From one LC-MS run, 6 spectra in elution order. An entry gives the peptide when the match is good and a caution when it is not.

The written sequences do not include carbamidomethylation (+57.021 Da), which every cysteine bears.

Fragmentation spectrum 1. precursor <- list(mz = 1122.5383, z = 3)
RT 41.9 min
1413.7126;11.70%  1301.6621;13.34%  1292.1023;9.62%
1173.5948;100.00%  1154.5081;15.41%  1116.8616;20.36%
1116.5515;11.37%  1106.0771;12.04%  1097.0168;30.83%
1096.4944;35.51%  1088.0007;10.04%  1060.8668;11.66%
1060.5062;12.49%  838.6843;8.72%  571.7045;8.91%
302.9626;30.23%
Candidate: SVSHENKEQDSYSVESEKKPEVMAPVSSTR selected as M+1 (prob. 0.60) or something unlisted (prob. 0.40)
Peak identities:
ion	m/z
y11	1173.5948
y23(2+)	1292.1023
b10	1154.5081
b19(2+)	1096.4944
b19-NH3(2+)	1088.0007

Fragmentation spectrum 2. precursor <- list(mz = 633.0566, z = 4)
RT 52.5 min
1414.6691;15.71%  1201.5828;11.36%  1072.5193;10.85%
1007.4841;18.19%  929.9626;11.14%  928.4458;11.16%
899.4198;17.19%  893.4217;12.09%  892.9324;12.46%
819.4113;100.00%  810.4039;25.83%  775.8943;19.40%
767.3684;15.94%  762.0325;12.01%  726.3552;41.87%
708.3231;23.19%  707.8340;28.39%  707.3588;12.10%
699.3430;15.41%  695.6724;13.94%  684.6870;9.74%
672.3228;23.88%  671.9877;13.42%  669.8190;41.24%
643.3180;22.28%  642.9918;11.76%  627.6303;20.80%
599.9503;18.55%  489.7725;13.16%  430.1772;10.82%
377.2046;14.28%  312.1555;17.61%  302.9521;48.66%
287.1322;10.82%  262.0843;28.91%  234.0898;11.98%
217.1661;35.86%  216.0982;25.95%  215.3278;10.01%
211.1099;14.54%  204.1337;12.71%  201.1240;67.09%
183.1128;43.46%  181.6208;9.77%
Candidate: EVTNASAAGNKAPGKGNMMSNFFGK selected as M+1 (prob. 0.90)
Modifications: none; Formula: C107H170N32O35S2; Calculated mass: 2527.1948 Da; Backbone bonds with an ion: 9 of 24
Peak identities:
ion	m/z
y2	204.1337
y6	699.3430
y13	1414.6691
y13(2+)	707.8340
y17(2+)	892.9324
y18(2+)	928.4458
y19(3+)	642.9918
y20(2+)	1007.4841
y20(3+)	671.9877
y21(3+)	695.6724
y23(3+)	767.3684
b2-H2O	211.1099
b3-H2O	312.1555
b17-NH3(2+)	775.8943
a2	201.1240
y20(3+) 13C	672.3228

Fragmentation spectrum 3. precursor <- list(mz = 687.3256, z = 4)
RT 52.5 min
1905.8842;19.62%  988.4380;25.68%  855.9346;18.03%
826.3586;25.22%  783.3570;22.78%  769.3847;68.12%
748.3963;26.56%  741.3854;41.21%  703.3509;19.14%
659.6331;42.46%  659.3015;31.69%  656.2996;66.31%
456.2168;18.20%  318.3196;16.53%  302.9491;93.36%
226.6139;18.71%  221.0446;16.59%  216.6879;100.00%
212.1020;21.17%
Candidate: RSPDEALPGGLSGCSSGSGHSPYALER selected as M+2 (prob. 0.60) or something unlisted (prob. 0.40)
Peak identities:
ion	m/z
y6	748.3963
y16(2+)	826.3586
y20(2+)	988.4380
y20(3+)	659.3015
b4	456.2168
b6	656.2996
b7	769.3847
a7	741.3854
internal PGG	212.1020
y20(3+) 13C	659.6331

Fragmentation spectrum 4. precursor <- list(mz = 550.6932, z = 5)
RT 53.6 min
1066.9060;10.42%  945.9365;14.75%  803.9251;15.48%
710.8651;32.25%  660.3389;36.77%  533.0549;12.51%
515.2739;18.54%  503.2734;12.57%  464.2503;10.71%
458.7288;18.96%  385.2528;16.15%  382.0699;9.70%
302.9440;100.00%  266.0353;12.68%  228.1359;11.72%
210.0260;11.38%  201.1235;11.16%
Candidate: FKHSSTEVLLSVTGEQYGRPISGQK selected as M+1 (prob. 0.90)
Modifications: none; Formula: C121H194N34O39; Calculated mass: 2747.4242 Da; Backbone bonds with an ion: 6 of 24
Peak identities:
ion	m/z
y9(2+)	503.2734
y12(2+)	660.3389
y13(2+)	710.8651
y15(2+)	803.9251
b8(2+)	458.7288
b9(2+)	515.2739

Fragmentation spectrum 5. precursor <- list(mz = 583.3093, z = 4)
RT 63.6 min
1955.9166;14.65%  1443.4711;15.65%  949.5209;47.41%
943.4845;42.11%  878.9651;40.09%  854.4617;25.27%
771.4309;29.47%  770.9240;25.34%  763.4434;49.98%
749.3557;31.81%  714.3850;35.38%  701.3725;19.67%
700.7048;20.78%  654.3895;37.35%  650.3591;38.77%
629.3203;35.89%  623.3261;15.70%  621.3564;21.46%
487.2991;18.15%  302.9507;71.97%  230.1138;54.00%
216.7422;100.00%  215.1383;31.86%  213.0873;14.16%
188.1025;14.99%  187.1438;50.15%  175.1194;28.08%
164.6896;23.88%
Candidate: TQTLESELGELEAERQALRR selected as M+1 (prob. 0.90)
Modifications: none; Formula: C96H165N31O36; Calculated mass: 2328.2034 Da; Backbone bonds with an ion: 8 of 19
Peak identities:
ion	m/z
y1	175.1194
y5(3+)	215.1383
y10(2+)	621.3564
y12(2+)	714.3850
y13(2+)	770.9240
y15(2+)	878.9651
y16(2+)	943.4845
y16(3+)	629.3203
y18(3+)	700.7048
b2	230.1138
b2-NH3	213.0873
y13(2+) 13C	771.4309

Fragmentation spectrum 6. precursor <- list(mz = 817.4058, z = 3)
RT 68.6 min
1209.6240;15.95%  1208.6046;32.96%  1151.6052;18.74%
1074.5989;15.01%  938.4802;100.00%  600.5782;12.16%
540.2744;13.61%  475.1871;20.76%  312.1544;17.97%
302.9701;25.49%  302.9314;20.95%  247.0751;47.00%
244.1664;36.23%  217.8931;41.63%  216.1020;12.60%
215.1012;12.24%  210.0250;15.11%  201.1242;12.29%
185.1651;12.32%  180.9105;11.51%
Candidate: MDIDVPDVEVQGPDWHLKMPK selected as M+1 (prob. 0.90)
Modifications: none; Formula: C109H169N27O33S2; Calculated mass: 2448.1818 Da; Backbone bonds with an ion: 5 of 20
Peak identities:
ion	m/z
y2	244.1664
y9	1151.6052
y16(2+)	938.4802
b2	247.0751
b4	475.1871
internal DV	215.1012
internal DVP	312.1544

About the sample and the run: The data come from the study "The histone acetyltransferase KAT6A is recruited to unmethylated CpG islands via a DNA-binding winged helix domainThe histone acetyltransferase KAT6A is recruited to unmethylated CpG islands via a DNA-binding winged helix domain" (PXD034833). The sample under study is from Homo sapiens. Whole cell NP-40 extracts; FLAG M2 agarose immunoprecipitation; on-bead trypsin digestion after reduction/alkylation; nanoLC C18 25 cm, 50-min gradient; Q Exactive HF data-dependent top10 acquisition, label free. The proteins were cleaved with trypsin. The mass spectrometer used was Q Exactive HF, with HCD as the fragmentation method.